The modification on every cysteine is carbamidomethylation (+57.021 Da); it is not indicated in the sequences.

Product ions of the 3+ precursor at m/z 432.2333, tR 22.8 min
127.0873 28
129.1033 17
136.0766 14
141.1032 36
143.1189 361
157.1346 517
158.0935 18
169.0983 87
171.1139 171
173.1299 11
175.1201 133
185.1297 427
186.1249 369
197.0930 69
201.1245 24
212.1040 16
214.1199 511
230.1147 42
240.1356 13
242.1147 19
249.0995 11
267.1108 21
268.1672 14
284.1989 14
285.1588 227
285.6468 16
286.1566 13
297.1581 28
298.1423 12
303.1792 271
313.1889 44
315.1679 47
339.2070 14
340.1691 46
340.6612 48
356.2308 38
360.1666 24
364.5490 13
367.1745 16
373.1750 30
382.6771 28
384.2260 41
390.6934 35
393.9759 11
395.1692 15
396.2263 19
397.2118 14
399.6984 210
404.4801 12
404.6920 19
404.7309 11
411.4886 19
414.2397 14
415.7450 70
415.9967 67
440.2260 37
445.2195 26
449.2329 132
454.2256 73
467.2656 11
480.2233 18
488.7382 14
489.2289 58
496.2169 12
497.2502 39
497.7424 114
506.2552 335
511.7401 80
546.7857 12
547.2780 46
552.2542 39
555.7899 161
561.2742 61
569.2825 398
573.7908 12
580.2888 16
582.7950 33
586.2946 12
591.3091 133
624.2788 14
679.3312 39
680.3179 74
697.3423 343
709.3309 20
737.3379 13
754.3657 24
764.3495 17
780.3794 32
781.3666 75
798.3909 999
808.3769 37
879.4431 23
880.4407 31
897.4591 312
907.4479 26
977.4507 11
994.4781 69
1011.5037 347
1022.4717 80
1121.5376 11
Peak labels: y1 = 175.1201, y2 = 303.1792, y4 = 569.2825, y5 = 697.3423, y6 = 798.3909, y6 2+ = 399.6984, y7 = 897.4591, y7 2+ = 449.2329, y8 = 1011.5037, y8 2+ = 506.2552, y9 2+ = 555.7899, y10 2+ = 591.3091, b2 = 185.1297, b3 = 284.1989, y1-NH3 = 158.0935, y2-NH3 = 286.1566, y4-NH3 = 552.2542, y5-H2O = 679.3312, y5-NH3 = 680.3179, y5-H2O 2+ = 340.1691, y5-NH3 2+ = 340.6612, y6-H2O = 780.3794, y6-NH3 = 781.3666, y6-H2O 2+ = 390.6934, y7-H2O = 879.4431, y7-NH3 = 880.4407, y7-H2O 2+ = 440.2260, y8-NH3 = 994.4781, y8-H2O 2+ = 497.2502, y8-NH3 2+ = 497.7424, y9-H2O 2+ = 546.7857, y9-NH3 2+ = 547.2780, y10-NH3 2+ = 582.7950, a2 = 157.1346, AV-CO internal = 143.1189, AV internal = 171.1139, VT-CO internal = 173.1299, VN-CO internal = 186.1249, VT internal = 201.1245, TQ-H2O internal = 212.1040, VN internal = 214.1199, TQ internal = 230.1147, HE-H2O internal = 249.0995, HE internal = 267.1108, AVN internal = 285.1588, NVT-H2O internal = 297.1581, VNV internal = 313.1889, NVT internal = 315.1679, TQH internal = 367.1745, AVNV internal = 384.2260, QHE internal = 395.1692, VNVT internal = 414.2397, TQHE internal = 496.2169
Likeliest peptide: IAVNVTQHEQR
Reliability: very high, 99%
PTMs: none | Calculated monoisotopic mass: 1293.6789 Da | Precursor mass error: -0.7 ppm | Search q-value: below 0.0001 | Neutral mass: 1293.678 Da | Residues whose order the peaks leave open: H8-E9

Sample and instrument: Sample: Trichoplusia ni. Proteolytic enzyme: trypsin. These are HCD spectra acquired on Orbitrap Exploris 480.